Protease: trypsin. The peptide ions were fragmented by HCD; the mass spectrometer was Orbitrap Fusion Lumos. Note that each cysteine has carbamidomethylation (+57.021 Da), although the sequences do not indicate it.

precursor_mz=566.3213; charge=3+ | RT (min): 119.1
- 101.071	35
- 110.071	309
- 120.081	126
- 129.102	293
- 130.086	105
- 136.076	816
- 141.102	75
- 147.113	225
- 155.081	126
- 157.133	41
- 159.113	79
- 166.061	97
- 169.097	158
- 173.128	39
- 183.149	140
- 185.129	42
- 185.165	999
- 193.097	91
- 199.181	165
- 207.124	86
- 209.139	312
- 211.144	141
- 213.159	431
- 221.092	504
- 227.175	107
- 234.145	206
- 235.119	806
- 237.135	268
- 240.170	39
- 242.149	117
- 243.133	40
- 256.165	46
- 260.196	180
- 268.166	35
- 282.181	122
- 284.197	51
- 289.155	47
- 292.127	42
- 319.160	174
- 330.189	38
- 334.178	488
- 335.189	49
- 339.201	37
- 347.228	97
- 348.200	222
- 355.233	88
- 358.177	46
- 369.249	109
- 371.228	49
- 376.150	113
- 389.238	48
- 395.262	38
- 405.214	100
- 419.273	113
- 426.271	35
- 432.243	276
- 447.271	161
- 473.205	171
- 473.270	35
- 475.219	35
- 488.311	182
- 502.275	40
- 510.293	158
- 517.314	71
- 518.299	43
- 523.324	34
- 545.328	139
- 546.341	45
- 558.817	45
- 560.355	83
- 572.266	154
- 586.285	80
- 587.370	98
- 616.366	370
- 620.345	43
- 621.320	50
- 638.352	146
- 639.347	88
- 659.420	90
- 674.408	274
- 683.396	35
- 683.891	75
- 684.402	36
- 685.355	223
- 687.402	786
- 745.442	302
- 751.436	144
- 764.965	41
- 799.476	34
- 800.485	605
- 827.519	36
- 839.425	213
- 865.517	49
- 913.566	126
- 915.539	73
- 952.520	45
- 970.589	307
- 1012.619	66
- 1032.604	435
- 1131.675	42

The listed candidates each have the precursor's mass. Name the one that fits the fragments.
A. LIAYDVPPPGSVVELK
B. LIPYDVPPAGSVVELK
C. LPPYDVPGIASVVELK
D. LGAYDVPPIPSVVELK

(C)

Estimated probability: 0.99
Ion assignments: y1-H2O (129.102), y1-NH3 (130.086), immonium Y (136.076), y1 (147.113), a2 (183.149), b2 (211.144), internal GIA (242.149), y2 (260.196), internal PGI (268.166), internal PGIA (339.201), internal PPY (358.177), y3-H2O (371.228), internal PYD (376.150), y3 (389.238), internal PPYD (473.205), internal PYDV (475.219), y4 (488.311), b5 (586.285), y5 (587.370), y6 (674.408), b6 (685.355), y7 (745.442), b8 (839.425), y9 (915.539), b9 (952.520), y10 (1012.619)